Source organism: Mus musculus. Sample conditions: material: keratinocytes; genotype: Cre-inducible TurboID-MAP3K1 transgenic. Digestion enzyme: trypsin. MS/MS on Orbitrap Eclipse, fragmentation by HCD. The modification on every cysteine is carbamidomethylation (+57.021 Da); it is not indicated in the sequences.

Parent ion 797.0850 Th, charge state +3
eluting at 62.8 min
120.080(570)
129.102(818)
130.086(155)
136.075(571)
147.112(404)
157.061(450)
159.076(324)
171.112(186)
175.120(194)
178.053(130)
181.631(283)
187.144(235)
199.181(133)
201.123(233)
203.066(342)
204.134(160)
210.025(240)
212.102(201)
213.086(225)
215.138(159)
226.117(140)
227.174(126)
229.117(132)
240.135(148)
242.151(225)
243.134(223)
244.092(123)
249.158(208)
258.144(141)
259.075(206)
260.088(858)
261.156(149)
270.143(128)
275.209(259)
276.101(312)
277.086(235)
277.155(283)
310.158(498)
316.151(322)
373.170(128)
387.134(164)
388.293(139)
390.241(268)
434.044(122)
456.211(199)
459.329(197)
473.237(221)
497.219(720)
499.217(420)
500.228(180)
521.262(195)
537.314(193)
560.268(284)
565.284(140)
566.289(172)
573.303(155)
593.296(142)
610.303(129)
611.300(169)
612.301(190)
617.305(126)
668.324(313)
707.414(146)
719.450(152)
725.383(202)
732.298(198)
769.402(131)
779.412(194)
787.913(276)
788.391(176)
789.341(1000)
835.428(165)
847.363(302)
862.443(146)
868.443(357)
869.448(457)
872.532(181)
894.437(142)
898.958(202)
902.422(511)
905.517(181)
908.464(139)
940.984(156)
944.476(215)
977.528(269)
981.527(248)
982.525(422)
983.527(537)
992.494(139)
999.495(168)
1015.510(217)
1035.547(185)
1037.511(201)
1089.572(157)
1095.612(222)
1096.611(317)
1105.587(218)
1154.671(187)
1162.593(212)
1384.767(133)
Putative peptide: LYLLQQIGPNSFLIGGDSPDNK, high
PTMs: none | Chemical formula: C108H169N27O34 | Theoretical neutral mass: 2388.2325 Da | Precursor error: +0.3 ppm | Matched intensity: 28% | Backbone bonds with an ion: 11 of 21 | From protein: Mitogen-activated protein kinase kinase kinase 1 (Map3k1, P53349) | Organism: Mus musculus | Observed mass: 2388.233 Da | Stretches of unproven order: L1-Y2, L4-I7, G8-S11, G15-D17, P19-D20
Explained peaks:
120.080 → immonium F
129.102 → y1-H2O
130.086 → y1-NH3
136.075 → immonium Y
147.112 → y1
249.158 → a2
260.088 → internal-GDS
261.156 → y2
277.155 → b2
390.241 → b3
456.211 → y4-NH3
473.237 → y4
560.268 → y5
789.341 → y8
872.532 → b7
902.422 → y9
1015.510 → y10
1162.593 → y11